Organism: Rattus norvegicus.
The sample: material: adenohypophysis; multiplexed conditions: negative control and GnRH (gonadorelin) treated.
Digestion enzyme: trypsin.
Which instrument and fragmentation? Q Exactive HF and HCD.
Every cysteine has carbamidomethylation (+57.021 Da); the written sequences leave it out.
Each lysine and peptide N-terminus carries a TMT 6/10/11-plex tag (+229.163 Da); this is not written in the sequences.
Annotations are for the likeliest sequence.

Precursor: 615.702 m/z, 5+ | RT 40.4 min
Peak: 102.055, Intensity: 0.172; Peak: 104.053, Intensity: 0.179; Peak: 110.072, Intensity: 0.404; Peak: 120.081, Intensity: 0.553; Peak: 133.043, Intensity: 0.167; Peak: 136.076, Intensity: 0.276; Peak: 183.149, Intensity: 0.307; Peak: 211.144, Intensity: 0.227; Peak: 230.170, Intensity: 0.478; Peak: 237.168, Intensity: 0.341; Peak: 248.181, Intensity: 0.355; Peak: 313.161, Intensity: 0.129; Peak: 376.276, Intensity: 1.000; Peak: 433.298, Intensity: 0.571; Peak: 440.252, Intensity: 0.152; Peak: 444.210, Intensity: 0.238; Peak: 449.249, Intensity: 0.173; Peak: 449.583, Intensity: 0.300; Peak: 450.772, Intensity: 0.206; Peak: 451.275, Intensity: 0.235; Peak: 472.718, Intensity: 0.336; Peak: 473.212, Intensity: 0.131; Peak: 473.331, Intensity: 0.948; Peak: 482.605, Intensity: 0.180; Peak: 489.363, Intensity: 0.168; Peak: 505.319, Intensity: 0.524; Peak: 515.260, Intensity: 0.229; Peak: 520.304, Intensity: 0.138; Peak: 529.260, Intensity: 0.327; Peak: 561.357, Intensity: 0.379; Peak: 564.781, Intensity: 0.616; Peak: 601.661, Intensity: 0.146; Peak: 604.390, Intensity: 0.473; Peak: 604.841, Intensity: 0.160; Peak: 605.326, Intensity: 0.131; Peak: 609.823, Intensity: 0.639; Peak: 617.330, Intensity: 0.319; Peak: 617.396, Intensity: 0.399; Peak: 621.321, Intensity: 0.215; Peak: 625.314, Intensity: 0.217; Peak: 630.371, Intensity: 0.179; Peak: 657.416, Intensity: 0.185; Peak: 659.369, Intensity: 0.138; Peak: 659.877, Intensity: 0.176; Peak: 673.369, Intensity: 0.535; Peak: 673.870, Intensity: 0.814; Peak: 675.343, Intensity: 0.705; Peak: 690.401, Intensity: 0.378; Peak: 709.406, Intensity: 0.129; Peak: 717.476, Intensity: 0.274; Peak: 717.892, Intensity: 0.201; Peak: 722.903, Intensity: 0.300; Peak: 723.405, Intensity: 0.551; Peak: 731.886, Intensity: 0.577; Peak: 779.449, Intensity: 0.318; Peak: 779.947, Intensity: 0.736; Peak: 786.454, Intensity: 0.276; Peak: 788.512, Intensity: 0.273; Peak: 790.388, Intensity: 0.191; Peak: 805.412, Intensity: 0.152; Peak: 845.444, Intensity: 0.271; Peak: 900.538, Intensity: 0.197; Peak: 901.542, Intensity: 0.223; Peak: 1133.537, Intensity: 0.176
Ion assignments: y1 +K at 376.276, y2 +P at 473.331, y2(2+) at 237.168, y5 +PSE at 786.454, b7(2+) at 609.823, b8(2+) +M at 675.343, b9(2+) +I at 731.886, b10(2+) +F at 805.412, imm. E at 102.055, imm. M at 104.053, imm. F at 120.081, imm. C(cam) at 133.043, tag ion at 230.170
Rank 1: DSAQKDDMIFEDCGSMPSEPK
Match probability: 90%
Modifications: only the fixed ones; Theoretical neutral mass: 3073.4651 Da; Intensity explained: 29%; Backbone bonds with an ion: 7 of 20; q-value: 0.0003; Protein: Sodium/potassium-transporting ATPase subunit beta-1 (Atp1b1, P07340); Residues: 114-134; Taxon: Rattus norvegicus; Precursor neutral mass: 3073.474 Da; Stretches of unproven order: D1-D7, E11-M16, P17-E19